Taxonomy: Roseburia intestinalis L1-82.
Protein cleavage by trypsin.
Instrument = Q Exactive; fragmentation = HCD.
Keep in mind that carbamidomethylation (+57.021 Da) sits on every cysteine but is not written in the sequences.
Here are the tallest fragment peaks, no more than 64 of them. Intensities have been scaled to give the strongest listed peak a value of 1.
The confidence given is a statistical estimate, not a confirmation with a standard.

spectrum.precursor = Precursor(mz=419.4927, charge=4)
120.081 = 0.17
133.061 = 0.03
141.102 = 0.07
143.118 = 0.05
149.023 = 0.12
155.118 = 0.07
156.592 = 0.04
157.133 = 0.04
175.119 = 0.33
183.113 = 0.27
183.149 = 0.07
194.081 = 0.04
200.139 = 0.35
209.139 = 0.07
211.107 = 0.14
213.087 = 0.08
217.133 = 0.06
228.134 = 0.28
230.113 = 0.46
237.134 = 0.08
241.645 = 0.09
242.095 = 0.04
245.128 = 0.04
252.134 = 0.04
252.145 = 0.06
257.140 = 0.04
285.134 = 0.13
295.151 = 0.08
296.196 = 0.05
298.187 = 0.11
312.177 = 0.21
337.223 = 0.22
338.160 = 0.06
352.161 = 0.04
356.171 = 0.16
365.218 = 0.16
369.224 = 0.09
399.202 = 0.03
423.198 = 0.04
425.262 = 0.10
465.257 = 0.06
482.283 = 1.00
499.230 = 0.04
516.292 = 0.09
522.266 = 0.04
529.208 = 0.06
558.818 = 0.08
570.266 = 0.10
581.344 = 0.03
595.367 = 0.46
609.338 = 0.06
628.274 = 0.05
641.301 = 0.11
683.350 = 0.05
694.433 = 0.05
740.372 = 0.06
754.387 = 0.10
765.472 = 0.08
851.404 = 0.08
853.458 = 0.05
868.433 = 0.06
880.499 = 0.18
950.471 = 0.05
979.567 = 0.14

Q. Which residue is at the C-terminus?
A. It is arginine (R).

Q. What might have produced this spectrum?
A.
1) LNIAFHVDAVIGIHR - 99%

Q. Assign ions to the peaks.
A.
mz,ion
482.283,y4
595.367,y5
200.139,a2
175.119,y1
228.134,b2
312.177,y2
880.499,y8
120.081,immonium F
356.171,internal AFH
211.107,b2-NH3
979.567,y9
285.134,internal FH
298.187,y5++
425.262,y3
241.645,y4++
295.151,y2-NH3
558.818,y10++
765.472,y7
237.134,internal HV
209.139,internal HV-CO
465.257,y4-NH3
694.433,y6
352.161,internal HVD
423.198,internal HVDA
156.592,y2++
257.140,internal FH-CO
499.230,internal FHVD

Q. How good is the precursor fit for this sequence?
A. The m/z should be 419.4914 in theory, so the error is +3.1 ppm.

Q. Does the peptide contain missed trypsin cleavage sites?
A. Zero.

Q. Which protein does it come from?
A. Stage 0 sporulation protein A homolog (cheV, C7G6V9), residues 92 to 106.

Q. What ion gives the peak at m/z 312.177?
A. The peak at m/z 312.177 belongs to y2, i.e. the last 2 residues (HR), charge 1+.